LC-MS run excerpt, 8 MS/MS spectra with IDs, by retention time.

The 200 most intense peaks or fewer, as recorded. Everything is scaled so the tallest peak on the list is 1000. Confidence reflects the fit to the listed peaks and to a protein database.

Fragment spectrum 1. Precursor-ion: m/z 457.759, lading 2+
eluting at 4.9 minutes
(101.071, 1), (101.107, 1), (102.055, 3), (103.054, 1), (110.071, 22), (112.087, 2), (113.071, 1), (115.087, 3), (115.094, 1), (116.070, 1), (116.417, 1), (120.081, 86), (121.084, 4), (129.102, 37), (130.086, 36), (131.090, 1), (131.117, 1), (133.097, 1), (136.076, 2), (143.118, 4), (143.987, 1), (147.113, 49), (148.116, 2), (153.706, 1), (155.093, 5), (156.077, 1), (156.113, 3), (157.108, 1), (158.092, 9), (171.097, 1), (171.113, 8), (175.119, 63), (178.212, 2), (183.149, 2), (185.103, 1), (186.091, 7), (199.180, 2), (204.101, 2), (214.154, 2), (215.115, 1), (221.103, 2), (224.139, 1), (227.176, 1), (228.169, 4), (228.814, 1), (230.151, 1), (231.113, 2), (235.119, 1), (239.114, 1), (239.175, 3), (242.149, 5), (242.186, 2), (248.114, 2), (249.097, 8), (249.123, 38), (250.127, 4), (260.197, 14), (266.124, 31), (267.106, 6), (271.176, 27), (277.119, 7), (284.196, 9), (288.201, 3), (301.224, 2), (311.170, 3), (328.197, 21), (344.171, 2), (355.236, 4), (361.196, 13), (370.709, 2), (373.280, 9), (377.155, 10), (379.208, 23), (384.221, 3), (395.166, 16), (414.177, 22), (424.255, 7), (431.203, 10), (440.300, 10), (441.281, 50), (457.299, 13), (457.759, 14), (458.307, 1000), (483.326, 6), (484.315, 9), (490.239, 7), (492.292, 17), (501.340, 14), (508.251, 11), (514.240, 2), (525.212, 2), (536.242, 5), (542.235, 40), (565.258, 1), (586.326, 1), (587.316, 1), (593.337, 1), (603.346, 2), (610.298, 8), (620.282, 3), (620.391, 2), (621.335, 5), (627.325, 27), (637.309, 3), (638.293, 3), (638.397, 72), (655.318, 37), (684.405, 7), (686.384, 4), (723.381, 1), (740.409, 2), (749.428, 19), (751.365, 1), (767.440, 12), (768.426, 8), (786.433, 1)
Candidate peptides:
1) FEHQLIK | firm
Mods: none
Elemental formula: C43H67N11O11
Theoretical neutral mass: 913.5022 Da
Measured neutral mass: 913.503 Da
Order taken from the database: none
Labelled peaks:
101.071 imm. Q
101.107 imm. K
102.055 imm. E
110.071 imm. H
120.081 imm. F
121.084 imm. F 13C
129.102 y1-18
130.086 y1-17
131.090 y1-17 13C
147.113 y1
148.116 y1 13C
199.180 int LI-28
214.154 int QL-28
227.176 int LI
242.149 int QL
242.186 y2-18
249.123 a2
250.127 a2 13C
260.197 y2
266.124 int HQ
277.119 b2
355.236 int QLI
373.280 y3
377.155 int EHQ-18
379.208 int HQL
384.221 y6^2+
395.166 int EHQ
414.177 b3
457.759 parent^2+
483.326 y4-18
484.315 y4-17
492.292 int HQLI
501.340 y4
508.251 int EHQL
514.240 a4
525.212 b4-17
542.235 b4
627.325 a5
637.309 b5-18
638.293 b5-17
638.397 y5
655.318 b5
749.428 y6-18
767.440 y6

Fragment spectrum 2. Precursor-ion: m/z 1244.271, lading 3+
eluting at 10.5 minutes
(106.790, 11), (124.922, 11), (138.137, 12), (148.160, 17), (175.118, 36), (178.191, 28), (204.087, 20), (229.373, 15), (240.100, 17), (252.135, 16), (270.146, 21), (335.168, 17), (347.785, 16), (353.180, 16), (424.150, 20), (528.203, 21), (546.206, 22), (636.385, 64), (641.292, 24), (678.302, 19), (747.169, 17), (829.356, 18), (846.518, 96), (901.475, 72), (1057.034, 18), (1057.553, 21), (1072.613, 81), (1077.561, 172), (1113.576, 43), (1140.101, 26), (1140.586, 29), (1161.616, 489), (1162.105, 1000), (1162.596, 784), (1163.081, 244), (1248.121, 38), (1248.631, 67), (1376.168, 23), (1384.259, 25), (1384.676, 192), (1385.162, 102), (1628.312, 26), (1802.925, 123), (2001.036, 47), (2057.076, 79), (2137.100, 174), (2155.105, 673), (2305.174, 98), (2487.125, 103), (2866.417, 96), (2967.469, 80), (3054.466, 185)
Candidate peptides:
1) GSGSSTSLSTVGSEGDPAPGPTPAC(cam)SASRPEPLPGPPIR | good
Mods: carbamidomethylation on C25
Elemental formula: C156H252N46O58S
Theoretical neutral mass: 3729.7904 Da
Measured neutral mass: 3729.791 Da
Order taken from the database: G1-L8, V11-D16, P17-A18, G20-T22, P23-R29, P30-E31, P32-L33, P34-I38
Labelled peaks:
175.118 y1
252.135 int PGP
270.146 int TPA
353.180 int PGPT
546.206 b7-18
636.385 y6
846.518 y8
901.475 y17^2+
1072.613 y10
1077.561 y21^2+
1161.616 y23^2+
2057.076 y20
2137.100 y21-17
2305.174 y23-17
2866.417 y29
2967.469 y30
3054.466 y31

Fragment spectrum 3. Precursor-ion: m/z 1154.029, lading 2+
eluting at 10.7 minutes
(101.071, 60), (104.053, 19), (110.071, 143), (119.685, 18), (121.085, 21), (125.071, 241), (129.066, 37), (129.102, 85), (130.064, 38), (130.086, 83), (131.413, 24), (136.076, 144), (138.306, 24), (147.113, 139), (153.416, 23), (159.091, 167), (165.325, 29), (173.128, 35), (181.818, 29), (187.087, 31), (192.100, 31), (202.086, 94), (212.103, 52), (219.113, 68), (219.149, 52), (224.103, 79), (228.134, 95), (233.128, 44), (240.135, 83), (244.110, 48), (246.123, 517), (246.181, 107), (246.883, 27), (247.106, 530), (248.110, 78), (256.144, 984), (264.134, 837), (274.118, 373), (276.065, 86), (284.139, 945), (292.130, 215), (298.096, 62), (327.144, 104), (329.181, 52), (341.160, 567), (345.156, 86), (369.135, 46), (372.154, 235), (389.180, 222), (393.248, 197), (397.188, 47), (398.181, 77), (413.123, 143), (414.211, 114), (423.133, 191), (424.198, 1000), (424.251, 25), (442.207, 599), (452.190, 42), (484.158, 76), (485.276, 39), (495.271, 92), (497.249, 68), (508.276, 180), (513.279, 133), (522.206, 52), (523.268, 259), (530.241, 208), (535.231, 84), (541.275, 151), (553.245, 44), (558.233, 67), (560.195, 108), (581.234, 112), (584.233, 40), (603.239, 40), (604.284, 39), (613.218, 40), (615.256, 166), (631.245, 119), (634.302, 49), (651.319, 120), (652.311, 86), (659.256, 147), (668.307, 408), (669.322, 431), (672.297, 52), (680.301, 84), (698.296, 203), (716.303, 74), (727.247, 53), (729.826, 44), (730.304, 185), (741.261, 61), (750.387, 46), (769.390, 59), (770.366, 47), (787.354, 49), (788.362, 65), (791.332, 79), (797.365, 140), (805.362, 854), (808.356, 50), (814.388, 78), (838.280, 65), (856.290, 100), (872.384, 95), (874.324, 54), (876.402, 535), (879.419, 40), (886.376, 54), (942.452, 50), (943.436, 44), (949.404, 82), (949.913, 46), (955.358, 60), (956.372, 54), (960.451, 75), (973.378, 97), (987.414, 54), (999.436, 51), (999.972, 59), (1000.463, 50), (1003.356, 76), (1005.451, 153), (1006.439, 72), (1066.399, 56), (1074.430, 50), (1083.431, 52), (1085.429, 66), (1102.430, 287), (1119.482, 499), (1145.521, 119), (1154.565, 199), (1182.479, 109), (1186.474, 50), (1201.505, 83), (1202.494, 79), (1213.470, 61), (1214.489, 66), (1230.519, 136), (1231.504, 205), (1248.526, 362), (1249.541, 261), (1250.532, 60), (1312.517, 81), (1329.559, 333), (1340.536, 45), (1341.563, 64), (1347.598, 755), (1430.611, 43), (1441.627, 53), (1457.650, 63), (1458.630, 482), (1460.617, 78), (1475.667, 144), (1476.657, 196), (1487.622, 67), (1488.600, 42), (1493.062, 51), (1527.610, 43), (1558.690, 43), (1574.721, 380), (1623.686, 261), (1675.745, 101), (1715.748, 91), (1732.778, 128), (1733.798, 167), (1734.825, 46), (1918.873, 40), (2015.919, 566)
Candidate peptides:
1) QYPWGTVQVENEAHC(cam)DFVK | firm
Mods: carbamidomethylation on C15
Elemental formula: C103H147N27O32S
Theoretical neutral mass: 2306.0426 Da
Measured neutral mass: 2306.043 Da
Order taken from the database: Q1-Y2
Labelled peaks:
101.071 a1
110.071 imm. H
129.102 y1-18
130.086 y1-17
136.076 imm. Y
147.113 y1
159.091 imm. W
228.134 int VQ
246.181 y2
256.144 int PW-28
264.134 a2
274.118 b2-18
276.065 int C(cam)D
284.139 int PW
292.130 b2
298.096 int HC(cam)
327.144 int WGT-18
329.181 int TVQ
341.160 int PWG
345.156 int WGT
369.135 int AHC(cam)
372.154 b3-17
389.180 b3
393.248 y3
413.123 int HC(cam)D
423.133 int C(cam)DF
442.207 int PWGT
452.190 int NEAH
484.158 int AHC(cam)D
508.276 y4
541.275 int PWGTV
558.233 b4-17
615.256 b5-17
668.307 y5
716.303 b6-17
729.826 y12-17^2+
787.354 y6-18
805.362 y6
814.388 b7-18
876.402 y7
942.452 b8-18
943.436 b8-17
949.404 b16-17^2+
949.913 b16-17^2+ 13C
960.451 b8
1005.451 y8
1119.482 y9
1145.521 parent-17^2+
1230.519 y10-18
1231.504 y10-17
1248.526 y10
1347.598 y11
1457.650 y12-18
1458.630 y12-17
1475.667 y12
1574.721 y13
1675.745 y14
1715.748 y15-17
1732.778 y15
1918.873 y16
2015.919 y17

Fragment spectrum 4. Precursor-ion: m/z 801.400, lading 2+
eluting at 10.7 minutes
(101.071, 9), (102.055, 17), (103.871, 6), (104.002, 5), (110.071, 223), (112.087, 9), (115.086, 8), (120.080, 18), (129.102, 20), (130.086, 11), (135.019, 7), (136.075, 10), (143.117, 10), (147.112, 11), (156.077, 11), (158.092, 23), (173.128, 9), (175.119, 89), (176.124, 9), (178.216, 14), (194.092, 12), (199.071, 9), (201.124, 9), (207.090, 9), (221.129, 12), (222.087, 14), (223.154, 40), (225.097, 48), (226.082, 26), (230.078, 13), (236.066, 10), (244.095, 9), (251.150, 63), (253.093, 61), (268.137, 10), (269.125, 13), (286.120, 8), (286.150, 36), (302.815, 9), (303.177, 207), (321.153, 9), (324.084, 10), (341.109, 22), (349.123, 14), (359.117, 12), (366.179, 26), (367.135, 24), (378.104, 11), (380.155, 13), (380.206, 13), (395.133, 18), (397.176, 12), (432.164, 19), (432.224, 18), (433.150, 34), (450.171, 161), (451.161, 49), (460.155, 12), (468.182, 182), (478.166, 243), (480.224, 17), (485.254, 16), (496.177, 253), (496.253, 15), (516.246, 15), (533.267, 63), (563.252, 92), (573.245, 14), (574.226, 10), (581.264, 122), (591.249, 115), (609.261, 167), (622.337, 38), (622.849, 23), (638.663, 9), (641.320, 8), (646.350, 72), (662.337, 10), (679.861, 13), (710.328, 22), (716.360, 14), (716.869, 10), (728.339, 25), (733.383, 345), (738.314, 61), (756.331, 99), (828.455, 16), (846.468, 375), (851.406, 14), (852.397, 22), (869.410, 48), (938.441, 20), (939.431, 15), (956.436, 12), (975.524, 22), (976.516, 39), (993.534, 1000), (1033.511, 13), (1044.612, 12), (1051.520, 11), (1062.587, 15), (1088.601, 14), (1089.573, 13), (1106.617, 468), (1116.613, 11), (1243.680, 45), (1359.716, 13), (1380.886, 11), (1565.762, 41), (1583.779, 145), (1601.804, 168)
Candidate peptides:
1) ENDHLFLSLTEQR | firm
Mods: none
Elemental formula: C69H108N20O24
Theoretical neutral mass: 1600.7845 Da
Measured neutral mass: 1600.785 Da
Order taken from the database: E1-N2
Labelled peaks:
101.071 imm. Q
102.055 a1
110.071 imm. H
112.087 imm. R-17
120.080 imm. F
158.092 y1-17
173.128 int LS-28
175.119 y1
176.124 y1 13C
201.124 int LS
223.154 int HL-28
225.097 int DH-28
226.082 b2-18
230.078 int ND
244.095 b2
251.150 int HL
253.093 int DH
286.150 y2-17
303.177 y2
341.109 b3-18
359.117 b3
366.179 int DHL
367.135 int NDH
432.224 y3
468.182 a4
478.166 b4-18
496.177 b4
516.246 y4-17
533.267 y4
581.264 a5
591.249 b5-18
609.261 b5
622.337 y10^2+
646.350 y5
679.861 y11^2+
716.360 y6-17
728.339 a6
733.383 y6
738.314 b6-18
756.331 b6
828.455 y7-18
846.468 y7
851.406 b7-18
869.410 b7
938.441 b8-18
956.436 b8
975.524 y8-18
976.516 y8-17
993.534 y8
1051.520 b9-18
1088.601 y9-18
1106.617 y9
1243.680 y10

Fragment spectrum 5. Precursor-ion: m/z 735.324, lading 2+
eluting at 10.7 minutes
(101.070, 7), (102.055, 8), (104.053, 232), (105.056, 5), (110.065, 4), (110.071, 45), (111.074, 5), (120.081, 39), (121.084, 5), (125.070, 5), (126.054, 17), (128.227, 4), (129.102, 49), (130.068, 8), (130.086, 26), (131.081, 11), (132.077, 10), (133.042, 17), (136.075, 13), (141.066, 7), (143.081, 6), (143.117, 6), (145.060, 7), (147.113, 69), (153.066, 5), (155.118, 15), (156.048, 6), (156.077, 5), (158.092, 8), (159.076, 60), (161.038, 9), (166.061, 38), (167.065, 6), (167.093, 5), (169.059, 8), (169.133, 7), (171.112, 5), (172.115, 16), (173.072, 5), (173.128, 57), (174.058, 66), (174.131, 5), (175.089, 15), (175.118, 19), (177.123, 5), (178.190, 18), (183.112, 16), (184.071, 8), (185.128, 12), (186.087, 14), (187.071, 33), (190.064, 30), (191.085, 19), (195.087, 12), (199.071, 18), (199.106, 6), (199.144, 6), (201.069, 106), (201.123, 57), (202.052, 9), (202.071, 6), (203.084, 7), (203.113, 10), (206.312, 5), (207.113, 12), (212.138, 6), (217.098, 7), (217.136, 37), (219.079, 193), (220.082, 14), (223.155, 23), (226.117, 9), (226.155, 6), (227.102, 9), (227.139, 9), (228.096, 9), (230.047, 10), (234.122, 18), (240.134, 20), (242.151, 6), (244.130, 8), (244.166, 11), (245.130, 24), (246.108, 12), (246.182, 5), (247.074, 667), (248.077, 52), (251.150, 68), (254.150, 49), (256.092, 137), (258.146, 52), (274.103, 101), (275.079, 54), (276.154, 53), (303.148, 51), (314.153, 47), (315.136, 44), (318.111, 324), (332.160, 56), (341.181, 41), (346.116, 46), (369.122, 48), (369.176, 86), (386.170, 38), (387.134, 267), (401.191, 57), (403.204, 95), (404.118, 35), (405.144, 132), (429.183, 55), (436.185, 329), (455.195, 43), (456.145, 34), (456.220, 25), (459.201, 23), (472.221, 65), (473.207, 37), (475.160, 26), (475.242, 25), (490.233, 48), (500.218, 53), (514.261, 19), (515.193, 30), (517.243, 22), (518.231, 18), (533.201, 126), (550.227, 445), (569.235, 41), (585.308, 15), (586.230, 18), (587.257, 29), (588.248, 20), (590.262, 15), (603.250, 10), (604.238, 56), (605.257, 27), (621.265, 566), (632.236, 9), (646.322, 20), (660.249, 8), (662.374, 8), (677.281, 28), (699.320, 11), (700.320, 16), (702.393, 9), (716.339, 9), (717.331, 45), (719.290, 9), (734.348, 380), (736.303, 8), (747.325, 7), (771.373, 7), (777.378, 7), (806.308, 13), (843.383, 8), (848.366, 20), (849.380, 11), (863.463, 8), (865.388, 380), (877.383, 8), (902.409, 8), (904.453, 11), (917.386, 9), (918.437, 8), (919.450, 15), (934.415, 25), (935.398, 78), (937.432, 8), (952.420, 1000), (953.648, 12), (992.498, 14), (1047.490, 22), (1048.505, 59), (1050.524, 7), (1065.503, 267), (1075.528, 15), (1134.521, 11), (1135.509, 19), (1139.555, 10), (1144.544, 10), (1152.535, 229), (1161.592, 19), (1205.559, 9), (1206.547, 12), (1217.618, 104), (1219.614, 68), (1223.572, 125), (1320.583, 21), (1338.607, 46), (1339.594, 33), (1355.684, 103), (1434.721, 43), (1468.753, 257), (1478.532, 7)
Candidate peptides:
1) MDASLSMLANC(cam)EK | firm
Mods: carbamidomethylation on C11
Elemental formula: C58H100N16O22S3
Theoretical neutral mass: 1468.6360 Da
Measured neutral mass: 1468.633 Da
Order taken from the database: M7-L8
Labelled peaks:
102.055 imm. E
104.053 imm. M
105.056 imm. M 13C
129.102 y1-18
130.086 y1-17
131.081 int AS-28
133.042 imm. C(cam)
141.066 int AS-18
147.113 y1
158.092 int AN-28
159.076 int AS
173.128 int SL-28
174.131 int SL-28 13C
183.112 int SL-18
185.128 int LA
186.087 int AN
187.071 int DA
201.123 int SL
217.136 int ML-28
219.079 a2
220.082 a2 13C
245.130 int ML
247.074 b2
248.077 b2 13C
256.092 int DAS-18
258.146 y2-18
274.103 int DAS
275.079 int NC(cam)
276.154 y2
314.153 int LSM-18
318.111 b3
332.160 int LSM
346.116 int ANC(cam)
387.134 b4-18
405.144 b4
436.185 y3
459.201 int LANC(cam)
475.160 int ANC(cam)E
490.233 a5
500.218 b5-18
518.231 b5
533.201 y4-17
550.227 y4
603.250 y5-18
604.238 y5-17
605.257 b6
621.265 y5
716.339 y6-18
848.366 y7-17
849.380 b8
865.388 y7
902.409 b9-18
934.415 y8-18
935.398 y8-17
952.420 y8
1047.490 y9-18
1065.503 y9
1134.521 y10-18
1135.509 y10-17
1152.535 y10
1205.559 y11-18
1206.547 y11-17
1223.572 y11
1320.583 y12-18
1338.607 y12

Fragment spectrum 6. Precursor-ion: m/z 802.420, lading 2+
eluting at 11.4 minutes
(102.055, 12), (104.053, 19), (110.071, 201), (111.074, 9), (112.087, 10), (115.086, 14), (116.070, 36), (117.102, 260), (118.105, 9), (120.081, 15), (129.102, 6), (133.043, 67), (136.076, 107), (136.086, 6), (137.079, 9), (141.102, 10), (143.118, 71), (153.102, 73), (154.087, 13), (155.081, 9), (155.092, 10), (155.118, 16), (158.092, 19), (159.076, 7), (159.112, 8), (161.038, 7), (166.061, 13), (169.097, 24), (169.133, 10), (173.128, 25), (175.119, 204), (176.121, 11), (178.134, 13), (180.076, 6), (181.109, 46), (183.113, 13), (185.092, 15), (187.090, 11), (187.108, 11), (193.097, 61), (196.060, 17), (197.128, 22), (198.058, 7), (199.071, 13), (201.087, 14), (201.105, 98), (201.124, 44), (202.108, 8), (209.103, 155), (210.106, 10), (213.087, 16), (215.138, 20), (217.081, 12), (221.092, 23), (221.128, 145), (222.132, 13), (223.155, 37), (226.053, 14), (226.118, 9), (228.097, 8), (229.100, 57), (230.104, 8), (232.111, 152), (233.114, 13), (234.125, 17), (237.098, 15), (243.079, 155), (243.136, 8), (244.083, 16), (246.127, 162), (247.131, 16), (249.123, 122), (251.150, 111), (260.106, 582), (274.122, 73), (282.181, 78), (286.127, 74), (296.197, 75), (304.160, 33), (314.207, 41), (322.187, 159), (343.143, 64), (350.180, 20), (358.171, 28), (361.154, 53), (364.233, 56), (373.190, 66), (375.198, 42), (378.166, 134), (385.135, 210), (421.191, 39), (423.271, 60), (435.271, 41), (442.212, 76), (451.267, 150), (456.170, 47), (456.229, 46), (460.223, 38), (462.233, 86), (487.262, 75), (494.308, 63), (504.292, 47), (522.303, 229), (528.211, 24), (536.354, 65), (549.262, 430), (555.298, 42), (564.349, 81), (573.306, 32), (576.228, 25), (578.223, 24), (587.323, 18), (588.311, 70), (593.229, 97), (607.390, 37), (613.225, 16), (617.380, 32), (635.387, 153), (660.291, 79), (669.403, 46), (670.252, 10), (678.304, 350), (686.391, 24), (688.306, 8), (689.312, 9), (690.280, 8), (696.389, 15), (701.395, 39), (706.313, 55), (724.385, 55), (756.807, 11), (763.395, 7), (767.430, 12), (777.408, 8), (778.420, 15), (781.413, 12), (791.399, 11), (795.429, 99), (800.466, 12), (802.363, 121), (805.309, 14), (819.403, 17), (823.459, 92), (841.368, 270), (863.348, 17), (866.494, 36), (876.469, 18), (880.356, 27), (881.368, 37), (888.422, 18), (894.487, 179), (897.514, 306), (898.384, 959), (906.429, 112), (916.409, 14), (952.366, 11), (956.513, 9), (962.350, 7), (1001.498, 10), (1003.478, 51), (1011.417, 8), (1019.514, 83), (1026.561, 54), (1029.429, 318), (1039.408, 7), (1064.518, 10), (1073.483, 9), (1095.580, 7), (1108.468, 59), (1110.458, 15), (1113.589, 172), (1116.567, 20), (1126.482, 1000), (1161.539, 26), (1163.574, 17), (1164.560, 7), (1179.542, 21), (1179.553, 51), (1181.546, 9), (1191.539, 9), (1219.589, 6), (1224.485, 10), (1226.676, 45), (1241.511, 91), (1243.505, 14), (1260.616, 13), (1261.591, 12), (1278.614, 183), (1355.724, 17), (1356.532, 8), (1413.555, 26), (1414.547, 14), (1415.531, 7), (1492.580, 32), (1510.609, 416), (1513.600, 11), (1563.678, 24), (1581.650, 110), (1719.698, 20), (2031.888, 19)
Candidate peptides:
1) TFEISEPVITPSQR | good
Mods: none
Elemental formula: C71H114N18O24
Theoretical neutral mass: 1602.8253 Da
Measured neutral mass: 1602.825 Da
Order taken from the database: T1-F2, P11-Q13
Labelled peaks:
102.055 imm. E
112.087 imm. R-17
120.081 imm. F
158.092 y1-17
175.119 y1
176.121 y1 13C
221.128 a2
222.132 a2 13C
249.123 b2
378.166 b3
487.262 y4
588.311 y5
689.312 b6-18
701.395 y6
800.466 y7
897.514 y8
1026.561 y9
1095.580 y10-18
1113.589 y10
1226.676 y11
1355.724 y12
Probable second peptide in the scan: VC(cam)ISILHAPGDDPMGYESSAER [z=3] - b2 260.106, y2 304.160, b3 373.190, y3 375.198, b4 460.223, y4 462.233, y5 549.262, b5 573.306, y6 678.304, b6 686.391, y7 841.368, b8 894.487, y8 898.384, y9 1029.429, y10 1126.482, y11 1241.511, b12 1278.614, y12 1356.532, y13 1413.555, y14 1510.609, y15 1581.650

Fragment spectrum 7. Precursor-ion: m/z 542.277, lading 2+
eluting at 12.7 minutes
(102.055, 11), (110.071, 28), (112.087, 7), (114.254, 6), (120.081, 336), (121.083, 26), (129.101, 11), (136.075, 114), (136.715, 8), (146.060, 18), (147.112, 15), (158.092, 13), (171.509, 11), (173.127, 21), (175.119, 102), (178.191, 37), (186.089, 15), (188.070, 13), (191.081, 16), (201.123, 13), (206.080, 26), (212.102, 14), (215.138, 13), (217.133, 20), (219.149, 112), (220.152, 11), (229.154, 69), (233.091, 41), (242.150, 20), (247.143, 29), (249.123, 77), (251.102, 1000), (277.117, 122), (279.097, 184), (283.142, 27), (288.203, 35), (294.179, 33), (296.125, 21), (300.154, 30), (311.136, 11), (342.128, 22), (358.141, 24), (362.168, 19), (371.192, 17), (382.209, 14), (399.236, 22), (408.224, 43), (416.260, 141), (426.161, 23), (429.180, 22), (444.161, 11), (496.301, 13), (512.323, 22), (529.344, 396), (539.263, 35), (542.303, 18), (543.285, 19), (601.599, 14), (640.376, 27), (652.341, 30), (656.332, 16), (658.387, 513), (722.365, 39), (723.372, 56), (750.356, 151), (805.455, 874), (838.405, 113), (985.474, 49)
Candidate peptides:
1) DYFEIQIR | firm
Mods: none
Elemental formula: C50H74N12O15
Theoretical neutral mass: 1082.5397 Da
Measured neutral mass: 1082.539 Da
Order taken from the database: D1-Y2
Labelled peaks:
102.055 imm. E
112.087 imm. R-17
120.081 imm. F
121.083 imm. F 13C
136.075 imm. Y
158.092 y1-17
175.119 y1
242.150 int IQ
249.123 int FE-28
251.102 a2
277.117 int FE
279.097 b2
283.142 int YF-28
288.203 y2
311.136 int YF
371.192 int EIQ
399.236 y3-17
416.260 y3
426.161 b3
512.323 y4-17
529.344 y4
640.376 y5-18
658.387 y5
805.455 y6

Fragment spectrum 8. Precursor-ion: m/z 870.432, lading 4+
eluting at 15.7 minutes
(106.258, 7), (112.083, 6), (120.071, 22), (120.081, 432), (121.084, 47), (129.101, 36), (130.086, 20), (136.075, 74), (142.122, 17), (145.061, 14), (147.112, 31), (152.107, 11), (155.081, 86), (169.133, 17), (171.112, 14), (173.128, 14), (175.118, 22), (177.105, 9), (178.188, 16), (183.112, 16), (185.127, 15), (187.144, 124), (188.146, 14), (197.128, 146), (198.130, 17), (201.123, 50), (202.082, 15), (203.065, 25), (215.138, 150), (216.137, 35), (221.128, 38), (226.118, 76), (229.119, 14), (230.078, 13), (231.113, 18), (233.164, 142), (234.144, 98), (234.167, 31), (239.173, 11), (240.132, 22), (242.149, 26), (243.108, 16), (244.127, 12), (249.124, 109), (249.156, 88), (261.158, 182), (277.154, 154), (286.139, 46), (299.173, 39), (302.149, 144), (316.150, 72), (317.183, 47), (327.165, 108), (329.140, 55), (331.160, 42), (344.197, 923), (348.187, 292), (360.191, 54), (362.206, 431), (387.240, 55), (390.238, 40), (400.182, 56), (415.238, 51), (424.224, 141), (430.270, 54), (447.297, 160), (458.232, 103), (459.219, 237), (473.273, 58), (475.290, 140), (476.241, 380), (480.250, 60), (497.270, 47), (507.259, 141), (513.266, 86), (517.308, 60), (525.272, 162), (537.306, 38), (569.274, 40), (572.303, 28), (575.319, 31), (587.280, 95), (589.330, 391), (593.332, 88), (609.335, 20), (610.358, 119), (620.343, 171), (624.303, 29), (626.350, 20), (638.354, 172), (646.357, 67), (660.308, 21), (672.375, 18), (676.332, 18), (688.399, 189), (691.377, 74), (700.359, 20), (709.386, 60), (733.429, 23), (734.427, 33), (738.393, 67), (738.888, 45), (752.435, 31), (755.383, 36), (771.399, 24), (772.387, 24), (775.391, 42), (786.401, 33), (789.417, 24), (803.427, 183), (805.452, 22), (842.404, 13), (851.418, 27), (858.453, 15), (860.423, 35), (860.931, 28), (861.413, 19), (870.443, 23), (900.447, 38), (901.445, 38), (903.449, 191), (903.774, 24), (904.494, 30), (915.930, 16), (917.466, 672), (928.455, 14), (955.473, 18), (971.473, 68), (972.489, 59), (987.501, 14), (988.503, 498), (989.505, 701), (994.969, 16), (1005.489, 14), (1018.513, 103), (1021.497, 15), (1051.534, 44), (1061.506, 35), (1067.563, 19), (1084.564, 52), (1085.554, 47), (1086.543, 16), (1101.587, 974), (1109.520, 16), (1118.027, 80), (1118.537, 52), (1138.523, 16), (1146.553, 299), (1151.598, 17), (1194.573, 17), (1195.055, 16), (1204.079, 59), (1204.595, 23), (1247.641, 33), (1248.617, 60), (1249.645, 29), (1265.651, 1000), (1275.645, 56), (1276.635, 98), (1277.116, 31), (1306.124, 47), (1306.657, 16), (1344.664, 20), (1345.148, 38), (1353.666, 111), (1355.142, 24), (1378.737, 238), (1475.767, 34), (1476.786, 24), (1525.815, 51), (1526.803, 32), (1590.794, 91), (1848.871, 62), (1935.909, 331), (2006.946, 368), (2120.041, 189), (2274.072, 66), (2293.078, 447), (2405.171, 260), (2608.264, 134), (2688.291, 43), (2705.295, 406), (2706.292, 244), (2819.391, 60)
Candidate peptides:
1) GSVTLSDLPGFLGDLASEEDSIEKDKEEAAISR | firm
Mods: none
Elemental formula: C148H240N38O58
Theoretical neutral mass: 3477.6999 Da
Measured neutral mass: 3477.699 Da
Order taken from the database: G1-S2, T4-D7, P9-G10, S21-I22, E23-K24, D25-K26, A29-S32
Labelled peaks:
120.081 imm. F
121.084 imm. F 13C
145.061 b2
175.118 y1
216.137 a3
226.118 b3-18
244.127 b3
286.139 int LGD
302.149 int PGF
316.150 int LSD
327.165 b4-18
517.308 y5
587.280 int PGFLGD
646.357 y6
660.308 b7
738.393 y13^2+
738.888 y13^2+ 13C
755.383 b8-18
775.391 y7
851.418 y23^3+
860.423 y15^2+
860.931 y15^2+ 13C
915.930 y16-18^2+
994.969 y18-18^2+
1018.513 y9
1051.534 y19-18^2+
1109.520 y20-17^2+
1118.027 y20^2+
1118.537 y20^2+ 13C
1146.553 y21^2+
1194.573 y22-17^2+
1275.645 y11
1276.635 y23^2+
1344.664 y25-18^2+
1345.148 y25-17^2+
1353.666 y25^2+
1475.767 y13
1525.815 b16-18
1590.794 y14
1848.871 y16
1935.909 y17
2006.946 y18
2120.041 y19
2274.072 y21-18
2405.171 y22
2688.291 y25-18
2819.391 y26

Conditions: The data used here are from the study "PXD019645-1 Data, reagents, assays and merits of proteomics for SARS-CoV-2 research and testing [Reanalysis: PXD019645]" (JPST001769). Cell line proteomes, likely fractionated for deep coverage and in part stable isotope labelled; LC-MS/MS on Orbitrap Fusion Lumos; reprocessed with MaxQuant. Proteins were proteolysed with trypsin. Note that the instrument was Orbitrap Fusion Lumos.